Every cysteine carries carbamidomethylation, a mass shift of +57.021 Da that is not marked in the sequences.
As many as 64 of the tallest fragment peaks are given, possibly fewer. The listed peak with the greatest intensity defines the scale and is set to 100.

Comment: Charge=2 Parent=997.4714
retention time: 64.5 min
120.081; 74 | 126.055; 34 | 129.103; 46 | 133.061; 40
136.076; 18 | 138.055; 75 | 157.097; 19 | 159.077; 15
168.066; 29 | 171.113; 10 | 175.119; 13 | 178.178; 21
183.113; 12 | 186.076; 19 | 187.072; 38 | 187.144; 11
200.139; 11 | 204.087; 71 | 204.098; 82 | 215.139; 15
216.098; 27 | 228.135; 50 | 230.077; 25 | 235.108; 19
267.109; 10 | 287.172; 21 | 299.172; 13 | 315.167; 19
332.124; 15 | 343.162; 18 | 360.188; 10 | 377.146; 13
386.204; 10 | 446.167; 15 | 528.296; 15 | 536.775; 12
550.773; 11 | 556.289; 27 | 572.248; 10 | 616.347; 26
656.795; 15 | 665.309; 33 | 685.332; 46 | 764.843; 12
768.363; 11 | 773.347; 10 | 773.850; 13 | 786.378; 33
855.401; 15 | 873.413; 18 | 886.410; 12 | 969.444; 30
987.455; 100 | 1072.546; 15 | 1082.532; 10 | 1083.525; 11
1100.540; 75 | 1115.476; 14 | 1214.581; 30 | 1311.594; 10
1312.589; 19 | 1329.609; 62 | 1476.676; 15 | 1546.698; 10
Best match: LTGFHETSNINDFSAGVAN (high)
Mods: none
Molecular formula: C86H128N24O31
Calculated monoisotopic mass: 1992.9177 Da
Precursor error: +5.3 ppm
Explained intensity: 72%
Bond coverage: 13 of 18
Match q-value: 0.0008
Precursor neutral mass: 1992.928 Da
Cleavage: one end was not made by the enzyme
Assignments: y1 = 133.06, y2 = 204.10, y4 = 360.19, b2 = 215.14, b5 = 556.29, b6 = 685.33, b7 = 786.38, b8 = 873.41, b9 = 987.46, b10 = 1100.54, b10++ = 550.77, b11 = 1214.58, b12 = 1329.61, b12++ = 665.31, b13 = 1476.68, y2-NH3 = 187.07, y4-NH3 = 343.16, b7-H2O = 768.36, b8-H2O = 855.40, b9-H2O = 969.44, b10-H2O = 1082.53, b12-H2O = 1311.59, b12-NH3 = 1312.59, b12-NH3++ = 656.80, b14-H2O++ = 773.35, b14-NH3++ = 773.85, a2 = 187.14, a5 = 528.30, a10 = 1072.55, internal-GV-CO = 129.10, internal-GV = 157.10, internal-TG = 159.08, internal-VA = 171.11, internal-NI-CO = 200.14, internal-SAG = 216.10, internal-NI = 228.14, internal-ND = 230.08, internal-FS = 235.11, internal-HE = 267.11, internal-AGVA = 299.17, internal-SNI = 315.17, internal-NDF = 377.15, F immonium = 120.08

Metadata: Sample details: organism: Mus musculus; material: brain; treatment: untreated; extract: MAX glycopeptide enrichment. Proteins were cut into peptides with trypsin. The instrument in this experiment was Orbitrap Fusion Lumos; ions were fragmented by HCD.